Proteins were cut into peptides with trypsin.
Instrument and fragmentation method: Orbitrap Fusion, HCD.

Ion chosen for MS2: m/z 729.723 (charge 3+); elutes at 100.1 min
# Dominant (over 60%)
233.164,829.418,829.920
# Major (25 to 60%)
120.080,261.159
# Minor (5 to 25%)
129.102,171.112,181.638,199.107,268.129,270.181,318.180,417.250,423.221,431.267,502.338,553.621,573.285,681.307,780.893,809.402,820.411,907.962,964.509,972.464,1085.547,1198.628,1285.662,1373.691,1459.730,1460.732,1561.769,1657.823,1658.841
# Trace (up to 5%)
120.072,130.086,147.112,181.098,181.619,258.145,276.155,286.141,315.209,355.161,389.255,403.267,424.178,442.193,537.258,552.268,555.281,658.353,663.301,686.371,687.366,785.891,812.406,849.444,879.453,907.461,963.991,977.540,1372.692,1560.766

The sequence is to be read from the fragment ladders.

For precursor m/z 729.723 and charge 3+: neutral mass 2186.147 Da.

The y ladder begins at 19.018 (water plus a proton) and is read from the C-terminus:
y1 147.112: +128.094 = K
y2 276.155: +129.043 = E
y3 423.221: +147.066 = F
y4 552.268: +129.047 = E
y5 681.307: +129.039 = E
y6 809.402: +128.095 = K
y7 972.464: +163.062 = Y
y8 1085.547: +113.083 = L/I
y9 1198.628: +113.081 = L/I
y10 1285.662: +87.034 = S
y11 1372.692: +87.030 = S
y12 1459.730: +87.038 = S
y13 1560.766: +101.036 = T
y14 1657.823: +97.057 = P
Subtracting the last y ion from MH+: 529.33 = an unresolved gap

For the b series, read from the N-terminus and start from a proton (1.007):
b2 261.159: +260.152 = maybe F + L/I; order not shown
b4 431.267: +170.108 = maybe A + V, or G + L/I; order not shown

The complement of y 1657.823 lies 99.07 from b 431.267: V

Result: <gap 260.152><gap 170.108>VPTSSSLLYKEEFEK, incomplete where a mass is shown. Mass does not tell L from I, so L stands for either.

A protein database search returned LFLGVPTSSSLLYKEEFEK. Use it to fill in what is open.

260.152 Da is LF, whose residues add up to 260.152.
170.108 Da is LG, whose residues add up to 170.106.
Whole peptide: calculated 2186.151 Da, measured 2186.147.

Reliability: 0.99
Peaks accounted for: 120.08 is Imm-F; 129.10 is y1-H2O; 130.09 is y1-NH3; 147.11 is y1; 171.11 is int. LG; 181.10 is int. PT-H2O; 199.11 is int. PT; 233.16 is a2; 258.15 is y2-H2O; 261.16 is b2; 268.13 is int. PTS-H2O; 270.18 is int. LGV; 276.16 is y2; 286.14 is int. PTS; 318.18 is int. FLG; 403.27 is a4; 417.25 is int. FLGV; 423.22 is y3; 431.27 is b4; 552.27 is y4; 573.29 is int. PTSSSL; 663.30 is y5-H2O; 681.31 is y5; 780.89 is y13^2; 809.40 is y6; 820.41 is y14-H2O^2; 829.42 is y14^2; 829.92 is y14^2 13C; 907.46 is y16^2; 972.46 is y7; 1085.55 is y8; 1198.63 is y9; 1285.66 is y10; 1372.69 is y11; 1373.69 is y11 13C; 1459.73 is y12; 1460.73 is y12 13C; 1560.77 is y13; 1561.77 is y13 13C; 1657.82 is y14